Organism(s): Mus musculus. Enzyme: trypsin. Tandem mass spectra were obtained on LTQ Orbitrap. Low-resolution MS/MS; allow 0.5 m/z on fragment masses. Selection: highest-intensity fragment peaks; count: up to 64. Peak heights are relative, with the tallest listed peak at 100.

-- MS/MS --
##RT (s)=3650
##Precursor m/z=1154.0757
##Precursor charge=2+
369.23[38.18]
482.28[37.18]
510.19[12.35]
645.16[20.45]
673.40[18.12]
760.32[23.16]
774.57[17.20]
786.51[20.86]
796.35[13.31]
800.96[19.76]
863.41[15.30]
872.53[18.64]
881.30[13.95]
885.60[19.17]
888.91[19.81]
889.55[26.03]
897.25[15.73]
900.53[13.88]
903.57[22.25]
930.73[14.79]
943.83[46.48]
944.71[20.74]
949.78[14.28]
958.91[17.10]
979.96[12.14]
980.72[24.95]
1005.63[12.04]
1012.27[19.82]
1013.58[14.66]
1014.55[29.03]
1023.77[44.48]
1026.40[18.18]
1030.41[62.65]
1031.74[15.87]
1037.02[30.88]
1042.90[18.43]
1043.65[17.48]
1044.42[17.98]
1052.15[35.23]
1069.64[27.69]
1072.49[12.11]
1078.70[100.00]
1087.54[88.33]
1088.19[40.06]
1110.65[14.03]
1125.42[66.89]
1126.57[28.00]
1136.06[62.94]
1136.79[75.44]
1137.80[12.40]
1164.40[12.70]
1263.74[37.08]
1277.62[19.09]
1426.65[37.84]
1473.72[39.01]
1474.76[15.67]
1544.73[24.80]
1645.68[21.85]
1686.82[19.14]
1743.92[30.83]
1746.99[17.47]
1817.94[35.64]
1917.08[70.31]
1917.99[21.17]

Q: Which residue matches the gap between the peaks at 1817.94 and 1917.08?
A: The observed gap, 99.14, agrees with the residue mass of valine (V), 99.07.

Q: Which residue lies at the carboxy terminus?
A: Aspartate [D].

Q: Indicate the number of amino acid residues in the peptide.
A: A total of 22 residues.

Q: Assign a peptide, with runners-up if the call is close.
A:
  AYLSEGPYYVK(+6)PVATTAVEGAD	99%

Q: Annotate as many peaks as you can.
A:
786.51 → y15-H2O++
863.41 → b8-H2O+
872.53 → y17++
881.30 → b8+
980.72 → y19++
1023.77 → b19++
1026.40 → b9-H2O+
1030.41 → y11+
1037.02 → y20++
1044.42 → b9+
1052.15 → b20++
1087.54 → b21++
1125.42 → b10-H2O+
1126.57 → b10-H2O+ iso1
1164.40 → y12+
1263.74 → y13+
1277.62 → b11+
1426.65 → y14+
1473.72 → b13+
1474.76 → b13+ iso1
1544.73 → b14+
1645.68 → b15+
1686.82 → y16+
1743.92 → y17+
1746.99 → b16+
1817.94 → b17+
1917.08 → b18+
1917.99 → b18+ iso1

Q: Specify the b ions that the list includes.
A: b8, b9, b11, b13, b14, b15, b16, b17, b18, b19, b20 and b21.

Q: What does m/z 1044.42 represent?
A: The identity of the m/z 1044.42 peak is b9+: the first 9 residues (AYLSEGPYY), charge 1+.